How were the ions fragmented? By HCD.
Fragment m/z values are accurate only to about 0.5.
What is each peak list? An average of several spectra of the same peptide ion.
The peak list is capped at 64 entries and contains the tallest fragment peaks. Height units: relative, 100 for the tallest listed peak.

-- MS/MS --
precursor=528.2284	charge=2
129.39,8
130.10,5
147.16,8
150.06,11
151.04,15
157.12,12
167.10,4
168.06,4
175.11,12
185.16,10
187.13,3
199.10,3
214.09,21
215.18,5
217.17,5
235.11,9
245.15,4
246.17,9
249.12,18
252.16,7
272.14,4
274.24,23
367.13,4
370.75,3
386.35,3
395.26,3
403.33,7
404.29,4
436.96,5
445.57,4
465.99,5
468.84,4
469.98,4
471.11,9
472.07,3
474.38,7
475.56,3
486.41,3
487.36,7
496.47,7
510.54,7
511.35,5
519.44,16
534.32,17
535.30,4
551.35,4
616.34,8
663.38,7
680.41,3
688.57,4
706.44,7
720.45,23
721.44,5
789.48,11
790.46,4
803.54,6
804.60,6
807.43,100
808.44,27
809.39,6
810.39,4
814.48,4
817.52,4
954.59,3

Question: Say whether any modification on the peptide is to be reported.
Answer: Yes, it carries oxidation on M2.

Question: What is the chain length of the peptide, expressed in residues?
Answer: Peptide length = 9 residues.

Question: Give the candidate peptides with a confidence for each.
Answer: TM[+15.9949]SGEMEVR
Confidence: 99%

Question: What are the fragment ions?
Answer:
175.11: y1 +R
274.24: y2 +V
403.33: y3 +E
534.32: y4 +M
663.38: y5 +E
720.45: y6 +G
807.43: y7 +S
954.59: y8 +M[+15.9949]
249.12: b2 +TM[+15.9949]
157.12: y1-H2O
386.35: y3-NH3
789.48: y7-H2O
519.44: precursor-H2O++
535.30: y4 isotope
721.44: y6 isotope
808.44: y7 isotope

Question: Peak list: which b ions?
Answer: b2.